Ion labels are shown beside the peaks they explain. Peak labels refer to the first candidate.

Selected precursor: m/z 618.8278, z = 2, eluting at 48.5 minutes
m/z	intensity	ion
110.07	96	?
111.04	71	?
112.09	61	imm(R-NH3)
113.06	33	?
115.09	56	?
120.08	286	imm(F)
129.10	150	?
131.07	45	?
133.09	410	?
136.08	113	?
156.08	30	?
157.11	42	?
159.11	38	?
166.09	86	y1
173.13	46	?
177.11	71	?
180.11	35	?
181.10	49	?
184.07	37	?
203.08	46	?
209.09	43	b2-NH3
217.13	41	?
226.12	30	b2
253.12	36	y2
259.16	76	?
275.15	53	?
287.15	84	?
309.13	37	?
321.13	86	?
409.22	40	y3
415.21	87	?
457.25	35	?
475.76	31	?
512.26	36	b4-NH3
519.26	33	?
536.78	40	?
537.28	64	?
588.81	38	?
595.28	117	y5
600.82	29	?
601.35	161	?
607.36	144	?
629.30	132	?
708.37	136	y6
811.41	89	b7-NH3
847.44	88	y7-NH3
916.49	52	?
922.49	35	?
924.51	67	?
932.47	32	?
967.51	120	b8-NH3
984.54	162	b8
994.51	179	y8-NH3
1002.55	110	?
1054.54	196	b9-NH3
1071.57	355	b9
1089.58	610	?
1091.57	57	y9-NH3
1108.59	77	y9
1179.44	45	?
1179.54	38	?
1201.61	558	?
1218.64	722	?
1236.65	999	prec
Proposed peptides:
#1 QPFRLGERSF	very high
Cleavages seen: 7 of 9
Precursor neutral mass: 1235.641 Da
Stretches of unproven order: F3-R4, G6-E7

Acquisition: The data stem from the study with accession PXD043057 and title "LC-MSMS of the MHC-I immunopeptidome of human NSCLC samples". The sample was prepared from Homo sapiens. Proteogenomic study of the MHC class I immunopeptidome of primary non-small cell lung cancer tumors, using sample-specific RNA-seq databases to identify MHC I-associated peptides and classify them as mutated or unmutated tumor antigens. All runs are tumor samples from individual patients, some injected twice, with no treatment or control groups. Recorded for this sample: material: lung tumor tissue; clinical group: non-small cell lung carcinoma; extract: MHC class I immunoprecipitation (W6/32), eluted peptides. No protease was added before measurement. What were the spectra measured on? orbitrap.